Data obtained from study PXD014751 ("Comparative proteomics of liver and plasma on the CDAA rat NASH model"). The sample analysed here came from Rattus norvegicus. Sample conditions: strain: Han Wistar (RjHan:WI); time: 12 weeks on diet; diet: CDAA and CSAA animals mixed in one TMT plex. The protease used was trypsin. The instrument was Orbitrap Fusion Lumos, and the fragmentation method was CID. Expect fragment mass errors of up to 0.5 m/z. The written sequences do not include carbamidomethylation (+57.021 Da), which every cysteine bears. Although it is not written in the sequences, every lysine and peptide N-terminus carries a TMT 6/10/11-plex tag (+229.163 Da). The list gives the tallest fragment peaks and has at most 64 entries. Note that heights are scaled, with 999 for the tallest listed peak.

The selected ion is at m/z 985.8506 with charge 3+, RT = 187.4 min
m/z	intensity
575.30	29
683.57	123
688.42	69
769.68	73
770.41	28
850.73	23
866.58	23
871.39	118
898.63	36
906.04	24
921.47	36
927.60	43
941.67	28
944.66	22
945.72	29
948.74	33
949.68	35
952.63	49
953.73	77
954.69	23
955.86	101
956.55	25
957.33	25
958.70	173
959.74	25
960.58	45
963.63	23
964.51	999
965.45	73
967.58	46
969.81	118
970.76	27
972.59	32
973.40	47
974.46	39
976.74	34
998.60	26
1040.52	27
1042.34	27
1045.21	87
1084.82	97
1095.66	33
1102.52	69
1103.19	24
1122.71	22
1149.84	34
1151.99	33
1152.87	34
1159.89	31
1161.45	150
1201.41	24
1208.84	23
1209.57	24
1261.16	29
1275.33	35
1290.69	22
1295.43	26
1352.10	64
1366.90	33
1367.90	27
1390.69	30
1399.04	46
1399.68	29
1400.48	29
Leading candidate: LM(ox)FN(deam)DFLSSSSDKQNNLYK
ID confidence: doubtful, 35%
Other candidates: LM(ox)FNDFLSSSSDKQNNLYK via the M+1 peak [doubtful, 5%]; none of these [tentative, 60%]
Observed mass: 2954.530 Da
Fragment annotation (first sequence):
575.30	29	none
683.57	123	y_7^2
688.42	69	none
769.68	73	none
770.41	28	none
850.73	23	none
866.58	23	none
871.39	118	y_11^2
898.63	36	none
906.04	24	none
921.47	36	none
927.60	43	none
941.67	28	none
944.66	22	none
945.72	29	none
948.74	33	none
949.68	35	none
952.63	49	none
953.73	77	none
954.69	23	none
955.86	101	none
956.55	25	none
957.33	25	none
958.70	173	none
959.74	25	none
960.58	45	none
963.63	23	none
964.51	999	none
965.45	73	none
967.58	46	none
969.81	118	none
970.76	27	none
972.59	32	none
973.40	47	none
974.46	39	none
976.74	34	none
998.60	26	none
1040.52	27	none
1042.34	27	none
1045.21	87	y_14^2
1084.82	97	none
1095.66	33	none
1102.52	69	none
1103.19	24	none
1122.71	22	none
1149.84	34	none
1151.99	33	none
1152.87	34	none
1159.89	31	none
1161.45	150	none
1201.41	24	none
1208.84	23	none
1209.57	24	none
1261.16	29	none
1275.33	35	none
1290.69	22	none
1295.43	26	none
1352.10	64	none
1366.90	33	none
1367.90	27	none
1390.69	30	none
1399.04	46	none
1399.68	29	none
1400.48	29	none